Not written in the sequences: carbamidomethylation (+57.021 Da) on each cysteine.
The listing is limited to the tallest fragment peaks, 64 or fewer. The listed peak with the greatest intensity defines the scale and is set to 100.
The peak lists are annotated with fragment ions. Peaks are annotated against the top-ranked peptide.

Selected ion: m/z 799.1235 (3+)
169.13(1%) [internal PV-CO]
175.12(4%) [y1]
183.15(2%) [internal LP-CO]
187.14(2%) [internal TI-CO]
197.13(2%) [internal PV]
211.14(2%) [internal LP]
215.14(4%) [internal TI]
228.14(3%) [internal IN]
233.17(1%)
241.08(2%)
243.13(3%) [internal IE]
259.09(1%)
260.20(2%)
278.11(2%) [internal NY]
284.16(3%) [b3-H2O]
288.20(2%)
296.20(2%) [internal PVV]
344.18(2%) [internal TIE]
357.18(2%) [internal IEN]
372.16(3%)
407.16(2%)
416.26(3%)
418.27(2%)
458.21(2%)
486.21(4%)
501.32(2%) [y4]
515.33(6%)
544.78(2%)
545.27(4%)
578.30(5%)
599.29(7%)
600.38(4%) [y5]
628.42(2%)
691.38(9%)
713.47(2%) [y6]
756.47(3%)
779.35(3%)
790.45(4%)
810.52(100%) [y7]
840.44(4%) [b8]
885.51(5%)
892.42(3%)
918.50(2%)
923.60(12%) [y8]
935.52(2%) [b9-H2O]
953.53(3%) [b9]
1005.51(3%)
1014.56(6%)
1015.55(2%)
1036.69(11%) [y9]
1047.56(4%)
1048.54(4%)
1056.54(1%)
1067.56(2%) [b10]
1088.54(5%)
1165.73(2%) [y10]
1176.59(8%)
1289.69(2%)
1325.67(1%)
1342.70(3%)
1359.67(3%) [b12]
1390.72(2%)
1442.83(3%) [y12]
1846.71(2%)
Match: STIENPVVINYELLPLVNLVR (99%)
Molecular formula: C110H183N27O32
Calculated mass: 2394.3522 Da
Precursor mass error: -1.5 ppm
Intensity explained: 60%
Observed mass: 2394.349 Da

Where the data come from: The biological material was derived from Danio rerio. Recorded for this sample: material: regenerating mandible tissue. The digestion used trypsin. The measurements were made on Q Exactive HF. Note that fragments of known charge are reported as if singly charged.